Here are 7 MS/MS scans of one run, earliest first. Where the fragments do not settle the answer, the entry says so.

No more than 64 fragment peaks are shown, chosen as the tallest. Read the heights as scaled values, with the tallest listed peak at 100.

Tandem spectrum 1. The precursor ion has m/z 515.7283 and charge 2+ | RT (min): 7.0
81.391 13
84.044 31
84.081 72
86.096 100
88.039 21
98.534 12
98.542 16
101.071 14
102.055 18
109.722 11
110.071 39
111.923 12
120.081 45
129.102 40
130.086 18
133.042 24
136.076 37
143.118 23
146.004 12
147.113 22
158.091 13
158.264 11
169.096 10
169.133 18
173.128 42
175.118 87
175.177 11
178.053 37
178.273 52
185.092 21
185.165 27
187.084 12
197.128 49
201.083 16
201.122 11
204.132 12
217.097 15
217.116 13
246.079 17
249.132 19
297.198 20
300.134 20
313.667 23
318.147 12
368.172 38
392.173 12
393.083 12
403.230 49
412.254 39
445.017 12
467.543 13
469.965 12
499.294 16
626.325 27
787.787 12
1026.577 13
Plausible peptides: unidentified

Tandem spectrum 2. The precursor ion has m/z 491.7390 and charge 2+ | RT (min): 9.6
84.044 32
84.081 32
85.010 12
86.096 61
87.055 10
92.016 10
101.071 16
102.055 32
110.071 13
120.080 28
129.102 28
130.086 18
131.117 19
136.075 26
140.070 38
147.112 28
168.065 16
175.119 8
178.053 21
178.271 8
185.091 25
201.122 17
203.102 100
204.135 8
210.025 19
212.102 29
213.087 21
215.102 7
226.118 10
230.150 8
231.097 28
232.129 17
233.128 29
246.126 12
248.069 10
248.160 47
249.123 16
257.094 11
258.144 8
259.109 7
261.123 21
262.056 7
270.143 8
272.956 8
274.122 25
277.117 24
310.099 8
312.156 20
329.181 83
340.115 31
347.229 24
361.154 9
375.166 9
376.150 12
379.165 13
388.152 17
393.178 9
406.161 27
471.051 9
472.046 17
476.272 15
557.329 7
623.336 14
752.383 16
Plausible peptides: {"TEEFEVTK": "very strong"}
Annotated peaks:
203.102 a2
248.160 y2
84.044 E-H2O immonium
102.055 E immonium
84.081 K-NH3 immonium
120.080 F immonium
147.112 y1
129.102 y1-H2O
231.097 b2
406.161 internal EEF
347.229 y3
213.087 b2-H2O
130.086 y1-NH3
388.152 internal EEF-H2O
752.383 y6
476.272 y4
623.336 y5
230.150 y2-H2O

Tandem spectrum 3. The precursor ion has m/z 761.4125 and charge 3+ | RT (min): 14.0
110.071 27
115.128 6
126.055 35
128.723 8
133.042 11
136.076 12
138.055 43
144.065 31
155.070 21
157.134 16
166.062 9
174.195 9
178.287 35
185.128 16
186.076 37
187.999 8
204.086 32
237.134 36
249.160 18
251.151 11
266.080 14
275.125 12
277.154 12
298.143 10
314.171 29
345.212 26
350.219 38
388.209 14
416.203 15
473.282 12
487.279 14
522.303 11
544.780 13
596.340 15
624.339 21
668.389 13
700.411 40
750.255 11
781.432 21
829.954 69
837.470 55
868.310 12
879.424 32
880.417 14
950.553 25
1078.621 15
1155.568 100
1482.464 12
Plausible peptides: {"VHIHHPPEASVQIHQVAQVR": "very strong"}
Annotated peaks:
829.954 y15²⁺
837.470 y7
700.411 y6
350.219 b3
237.134 b2
110.071 H immonium
950.553 y8
781.432 y14²⁺
624.339 b5
596.340 a5
1078.621 y9
487.279 b4
388.209 internal HIH
668.389 y12²⁺
473.282 y4
298.143 internal PEA

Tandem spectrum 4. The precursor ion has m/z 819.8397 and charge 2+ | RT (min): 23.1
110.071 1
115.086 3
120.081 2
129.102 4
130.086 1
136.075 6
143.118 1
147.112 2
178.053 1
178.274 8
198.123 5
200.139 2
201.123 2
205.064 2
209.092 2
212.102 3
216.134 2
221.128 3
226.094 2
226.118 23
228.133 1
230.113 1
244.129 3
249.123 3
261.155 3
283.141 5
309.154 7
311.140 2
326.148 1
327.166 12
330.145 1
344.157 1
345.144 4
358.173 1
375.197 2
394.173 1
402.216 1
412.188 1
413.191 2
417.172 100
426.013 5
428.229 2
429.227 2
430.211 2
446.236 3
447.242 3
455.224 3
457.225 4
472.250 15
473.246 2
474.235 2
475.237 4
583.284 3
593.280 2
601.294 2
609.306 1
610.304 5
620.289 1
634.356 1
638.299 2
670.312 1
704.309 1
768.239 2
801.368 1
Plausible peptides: none found

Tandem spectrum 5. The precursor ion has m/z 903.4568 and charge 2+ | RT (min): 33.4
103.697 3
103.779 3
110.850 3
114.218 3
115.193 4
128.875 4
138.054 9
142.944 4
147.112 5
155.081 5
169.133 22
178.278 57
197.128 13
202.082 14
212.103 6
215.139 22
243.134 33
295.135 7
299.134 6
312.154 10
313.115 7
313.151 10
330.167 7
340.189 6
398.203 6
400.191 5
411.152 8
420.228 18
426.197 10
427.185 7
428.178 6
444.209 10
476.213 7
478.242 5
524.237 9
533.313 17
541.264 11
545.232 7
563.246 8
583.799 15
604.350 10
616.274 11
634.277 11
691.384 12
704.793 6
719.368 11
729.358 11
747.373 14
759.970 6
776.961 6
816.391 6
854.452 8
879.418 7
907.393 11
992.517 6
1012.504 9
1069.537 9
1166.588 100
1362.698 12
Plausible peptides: {"IESNPVPGGTYSALC[Carbamidomethyl]IK": "very strong"}
Annotated peaks:
1166.588 y11
243.134 b2
215.139 a2
169.133 internal PV-CO
420.228 y3
533.313 y4
583.799 y11²⁺
202.082 internal SN
197.128 internal PV
1362.698 y13
691.384 y6
719.368 b7-H2O
541.264 b5
604.350 y5
313.151 internal PGGT
444.209 b4
312.154 b3-H2O
426.197 b4-H2O
1069.537 y10
524.237 b5-NH3
1012.504 y9
563.246 internal PGGTYS
854.452 y7
476.213 internal PGGTY
330.167 b3
427.185 b4-NH3
398.203 internal SNPV
428.178 internal ESNP
212.103 internal NP
299.134 internal SNP
147.112 y1
155.081 internal PG

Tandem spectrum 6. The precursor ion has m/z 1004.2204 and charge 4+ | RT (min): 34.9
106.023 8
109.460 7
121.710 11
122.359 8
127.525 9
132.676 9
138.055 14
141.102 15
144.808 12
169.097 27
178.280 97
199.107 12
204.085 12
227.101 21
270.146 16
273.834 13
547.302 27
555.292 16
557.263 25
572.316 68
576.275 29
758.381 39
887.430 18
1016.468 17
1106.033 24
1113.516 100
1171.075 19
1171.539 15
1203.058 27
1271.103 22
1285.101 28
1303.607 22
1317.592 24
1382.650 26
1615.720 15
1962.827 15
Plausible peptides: {"RYVQPPEM[Oxidation]IGPMRPEQFSDEVEPATPEEGEPATQR": "weak", "RYVQPPEMIGPM[Oxidation]RPEQFSDEVEPATPEEGEPATQR": "very weak"}
Annotated peaks under the best match:
1113.516 y10
572.316 y5
758.381 y7
547.302 b4
1382.650 y13
557.263 y10²⁺
887.430 y8
1016.468 y9
270.146 internal PAT
555.292 y5-NH3

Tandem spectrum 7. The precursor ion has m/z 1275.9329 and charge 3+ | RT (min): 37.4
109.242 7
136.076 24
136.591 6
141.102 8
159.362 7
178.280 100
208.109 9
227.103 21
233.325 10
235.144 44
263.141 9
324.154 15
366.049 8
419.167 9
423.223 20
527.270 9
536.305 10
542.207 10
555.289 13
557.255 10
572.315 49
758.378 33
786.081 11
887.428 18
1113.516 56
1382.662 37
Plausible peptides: {"YVQPPEVIGPM[Oxidation]RPEQFSDEVEPATPEEGEPATQR": "weak"}
Annotated peaks:
1113.516 y10
572.315 y5
235.144 a2
1382.662 y13
758.378 y7
136.076 Y immonium
227.103 internal PE
423.223 internal PPEV
887.428 y8
324.154 internal PPE
555.289 y5-NH3
557.255 y10²⁺
536.305 internal PPEVI
542.207 internal PEEGE
263.141 b2

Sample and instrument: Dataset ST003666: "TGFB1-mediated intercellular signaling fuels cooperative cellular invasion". The biological material was derived from Homo sapiens. Protein digestion was performed with trypsin. The peptide ions were fragmented by HCD; the mass spectrometer was Thermo Orbitrap Fusion Lumos Tribrid.